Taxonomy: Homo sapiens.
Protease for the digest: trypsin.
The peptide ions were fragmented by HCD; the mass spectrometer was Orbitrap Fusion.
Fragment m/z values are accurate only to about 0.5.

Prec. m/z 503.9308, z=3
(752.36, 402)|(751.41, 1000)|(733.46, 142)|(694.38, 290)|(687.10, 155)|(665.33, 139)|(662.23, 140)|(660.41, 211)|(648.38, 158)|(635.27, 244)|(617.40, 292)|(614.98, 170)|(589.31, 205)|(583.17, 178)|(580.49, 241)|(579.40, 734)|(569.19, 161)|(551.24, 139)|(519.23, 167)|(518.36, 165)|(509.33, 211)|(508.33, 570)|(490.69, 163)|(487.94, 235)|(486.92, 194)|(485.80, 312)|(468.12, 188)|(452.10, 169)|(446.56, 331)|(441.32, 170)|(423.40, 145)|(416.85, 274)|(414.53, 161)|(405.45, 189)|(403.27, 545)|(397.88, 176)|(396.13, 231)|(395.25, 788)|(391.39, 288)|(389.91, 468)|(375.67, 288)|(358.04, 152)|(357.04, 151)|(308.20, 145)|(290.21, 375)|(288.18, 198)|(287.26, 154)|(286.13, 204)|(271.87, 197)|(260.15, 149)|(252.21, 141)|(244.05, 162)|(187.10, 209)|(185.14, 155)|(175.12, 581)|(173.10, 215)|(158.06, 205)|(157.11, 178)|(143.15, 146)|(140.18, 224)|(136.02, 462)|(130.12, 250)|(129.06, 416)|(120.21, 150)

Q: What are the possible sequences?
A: AAM[Oxidation]LLGSVGDALGYR
Assignment confidence: secure, 99%
Other contenders: none

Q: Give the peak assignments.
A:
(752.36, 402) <y7 13C>|(751.41, 1000) <y7>|(733.46, 142) <?>|(694.38, 290) <y6>|(687.10, 155) <?>|(665.33, 139) <?>|(662.23, 140) <?>|(660.41, 211) <b7>|(648.38, 158) <?>|(635.27, 244) <?>|(617.40, 292) <?>|(614.98, 170) <?>|(589.31, 205) <?>|(583.17, 178) <?>|(580.49, 241) <y5 13C>|(579.40, 734) <y5>|(569.19, 161) <?>|(551.24, 139) <?>|(519.23, 167) <?>|(518.36, 165) <?>|(509.33, 211) <y4 13C>|(508.33, 570) <y4>|(490.69, 163) <?>|(487.94, 235) <?>|(486.92, 194) <?>|(485.80, 312) <?>|(468.12, 188) <?>|(452.10, 169) <?>|(446.56, 331) <?>|(441.32, 170) <?>|(423.40, 145) <?>|(416.85, 274) <?>|(414.53, 161) <?>|(405.45, 189) <?>|(403.27, 545) <b4>|(397.88, 176) <?>|(396.13, 231) <y3 13C>|(395.25, 788) <y3>|(391.39, 288) <?>|(389.91, 468) <?>|(375.67, 288) <?>|(358.04, 152) <?>|(357.04, 151) <?>|(308.20, 145) <?>|(290.21, 375) <b3 or y5 2+>|(288.18, 198) <?>|(287.26, 154) <?>|(286.13, 204) <?>|(271.87, 197) <?>|(260.15, 149) <?>|(252.21, 141) <?>|(244.05, 162) <?>|(187.10, 209) <?>|(185.14, 155) <?>|(175.12, 581) <y1>|(173.10, 215) <?>|(158.06, 205) <?>|(157.11, 178) <y1-H2O>|(143.15, 146) <b2>|(140.18, 224) <?>|(136.02, 462) <imm Y>|(130.12, 250) <?>|(129.06, 416) <?>|(120.21, 150) <?>

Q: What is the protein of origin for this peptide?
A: Inactive ADP-ribosyltransferase ARH2 (ADPRHL1, Q8NDY3), residues 6 to 20.

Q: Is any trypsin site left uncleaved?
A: The peptide contains none.